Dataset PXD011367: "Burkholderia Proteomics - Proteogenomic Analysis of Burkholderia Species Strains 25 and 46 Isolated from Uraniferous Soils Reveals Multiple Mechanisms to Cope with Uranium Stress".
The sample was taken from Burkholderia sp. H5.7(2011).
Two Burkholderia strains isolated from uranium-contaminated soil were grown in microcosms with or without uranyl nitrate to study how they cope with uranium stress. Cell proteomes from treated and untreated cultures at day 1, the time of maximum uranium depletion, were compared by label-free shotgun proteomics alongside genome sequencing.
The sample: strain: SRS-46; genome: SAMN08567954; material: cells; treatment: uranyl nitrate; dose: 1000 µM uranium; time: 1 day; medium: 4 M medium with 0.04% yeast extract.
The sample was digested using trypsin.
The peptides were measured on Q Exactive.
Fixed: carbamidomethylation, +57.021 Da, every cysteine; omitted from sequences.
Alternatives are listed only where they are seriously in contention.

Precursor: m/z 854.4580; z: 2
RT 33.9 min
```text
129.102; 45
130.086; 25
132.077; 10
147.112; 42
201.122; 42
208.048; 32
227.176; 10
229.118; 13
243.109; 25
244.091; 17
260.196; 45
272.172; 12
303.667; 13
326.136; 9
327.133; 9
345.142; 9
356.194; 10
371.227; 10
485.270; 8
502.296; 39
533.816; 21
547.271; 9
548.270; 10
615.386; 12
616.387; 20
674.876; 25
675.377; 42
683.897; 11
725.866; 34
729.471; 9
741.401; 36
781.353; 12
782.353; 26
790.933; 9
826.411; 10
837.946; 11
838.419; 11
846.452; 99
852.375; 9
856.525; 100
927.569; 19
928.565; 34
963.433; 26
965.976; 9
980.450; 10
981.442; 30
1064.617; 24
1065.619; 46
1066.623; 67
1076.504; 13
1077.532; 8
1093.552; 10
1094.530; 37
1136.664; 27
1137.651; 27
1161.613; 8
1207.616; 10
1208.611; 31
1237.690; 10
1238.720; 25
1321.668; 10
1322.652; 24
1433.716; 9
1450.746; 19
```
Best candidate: EVDQTAHAQLLNQLK
How sure: 99%
Mass error: +3.7 ppm
Cleavages seen: 9 of 14
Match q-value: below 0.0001
Order taken from the database: E1-V2, D3-A6, N12-Q13
Peak assignments: 129.10 -> y1-H2O, 130.09 -> y1-NH3, 147.11 -> y1, 201.12 -> a2, 229.12 -> b2, 260.20 -> y2, 326.14 -> b3-H2O, 345.14 -> int DQT, 356.19 -> int LNQ, 371.23 -> y3-NH3, 485.27 -> y4-NH3, 502.30 -> y4, 547.27 -> b10++, 615.39 -> y5, 781.35 -> b7, 852.38 -> b8, 856.53 -> y7, 927.57 -> y8, 963.43 -> b9-NH3, 980.45 -> b9, 1064.62 -> y9, 1076.50 -> b10-NH3